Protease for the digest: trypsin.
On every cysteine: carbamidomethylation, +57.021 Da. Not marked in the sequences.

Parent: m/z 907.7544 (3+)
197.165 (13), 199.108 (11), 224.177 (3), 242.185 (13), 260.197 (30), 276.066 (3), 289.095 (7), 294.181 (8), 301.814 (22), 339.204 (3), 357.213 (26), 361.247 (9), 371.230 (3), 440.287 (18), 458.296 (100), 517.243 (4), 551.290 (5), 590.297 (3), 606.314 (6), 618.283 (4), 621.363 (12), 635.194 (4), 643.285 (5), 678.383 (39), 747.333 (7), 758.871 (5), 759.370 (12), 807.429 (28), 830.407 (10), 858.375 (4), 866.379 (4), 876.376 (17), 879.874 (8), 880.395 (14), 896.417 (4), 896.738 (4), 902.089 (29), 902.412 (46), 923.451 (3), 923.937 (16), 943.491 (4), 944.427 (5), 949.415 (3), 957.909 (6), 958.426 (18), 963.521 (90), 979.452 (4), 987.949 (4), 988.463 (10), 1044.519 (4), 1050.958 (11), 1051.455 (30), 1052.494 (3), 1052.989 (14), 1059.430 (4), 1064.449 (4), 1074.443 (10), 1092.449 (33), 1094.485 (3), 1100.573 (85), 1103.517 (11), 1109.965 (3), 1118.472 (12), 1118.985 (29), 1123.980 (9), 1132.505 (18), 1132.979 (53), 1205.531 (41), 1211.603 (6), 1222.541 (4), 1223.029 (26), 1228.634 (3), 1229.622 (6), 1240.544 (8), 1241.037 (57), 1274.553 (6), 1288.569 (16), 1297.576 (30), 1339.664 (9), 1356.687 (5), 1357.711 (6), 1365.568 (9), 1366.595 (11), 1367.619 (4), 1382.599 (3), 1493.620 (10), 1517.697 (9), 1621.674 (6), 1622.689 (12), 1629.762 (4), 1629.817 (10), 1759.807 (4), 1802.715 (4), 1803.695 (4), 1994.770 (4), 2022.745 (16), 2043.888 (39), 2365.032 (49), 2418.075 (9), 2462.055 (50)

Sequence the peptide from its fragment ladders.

The uncharged mass of the precursor at m/z 907.7544 (3+) is 2720.241 Da.

y series read C-terminus first; origin at water plus a proton (19.018):
y2 260.197: +241.179 = a gap that fits K + L/I (order open)
y3 361.247: +101.050 = T
y4 458.296: +97.049 = P
y5 621.363: +163.067 = Y
y6 678.383: +57.020 = G
y7 807.429: +129.046 = E
y 963.521: +156.092 = a gap that fits R, or G + V (order open)
y 1100.573: +137.052 = H
y 1228.634: +128.061 = Q
y 1356.687: +128.053 = Q
y 1629.817: +273.130 = a gap that fits C(+57.02) + L/I, or S + W (order open)
What is left from the last y ion to MH+: 1091.43 = a gap (residues unknown)

b series, read from the N-terminus, starting from a proton (1.007):
b2 242.185: +241.178 = a gap that fits K + L/I (order open)
b3 357.213: +115.028 = D
b4 517.243: +160.030 = C(+57.02)
b5 618.283: +101.040 = T
b6 747.333: +129.050 = E
b7 876.376: +129.043 = E
b9 1092.449: +216.073 = a gap that fits D + T, or E + S (order open)
b10 1205.531: +113.082 = L/I
b11 1365.568: +160.037 = C(+57.02)
b12 1493.620: +128.052 = Q
b13 1621.674: +128.054 = Q
b 2462.055: +840.381 = a gap (residues unknown)
From the end of the b ladder to the whole peptide (MH+, less water): 241.18 = a gap that fits K + L/I (order open)

From these steps alone: [241.178]DCTEE[216.073]LCQQH[156.092]EGYPT[241.179]. Mass does not tell L from I, so L stands for either.

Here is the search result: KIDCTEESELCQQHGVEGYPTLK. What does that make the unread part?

KI accounts for the 241.178 gap (calc. 241.179).
SE accounts for the 216.073 gap (calc. 216.075).
GV accounts for the 156.092 gap (calc. 156.090).
LK accounts for the 241.179 gap (calc. 241.179).
Its calculated mass is 2720.242 Da, and the precursor gives 2720.241.

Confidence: 99%
Peak annotations: 199.108: PT internal, 224.177: b2-18, 242.185: b2, 260.197: y2, 276.066: DC internal, 289.095: CQ internal, 339.204: b3-18, 357.213: b3, 361.247: y3, 440.287: y4-18, 458.296: y4, 517.243: b4, 590.297: a5, 606.314: y11-17^2+, 618.283: b5, 621.363: y5, 678.383: y6, 747.333: b6, 758.871: y13^2+, 807.429: y7, 858.375: b7-18, 876.376: b7, 879.874: b14^2+, 902.089: precursor-17^3+, 923.451: y16^2+, 949.415: b16-17^2+, 957.909: b16^2+, 963.521: y9, 979.452: y17-17^2+, 987.949: y17^2+, 1050.958: b18^2+, 1052.494: y18^2+, 1064.449: a9, 1074.443: b9-18, 1092.449: b9, 1094.485: y19-17^2+, 1100.573: y10, 1123.980: b19-17^2+, 1132.505: b19^2+, 1205.531: b10, 1211.603: y11-17, 1222.541: b21-18^2+, 1223.029: b21-17^2+, 1228.634: y11, 1240.544: y21^2+, 1288.569: y22-17^2+, 1339.664: y12-17, 1356.687: y12, 1365.568: b11, 1493.620: b12, 1621.674: b13, 1622.689: b13 isotope, 1629.817: y14, 2043.888: b17, 2365.032: y20, 2462.055: b21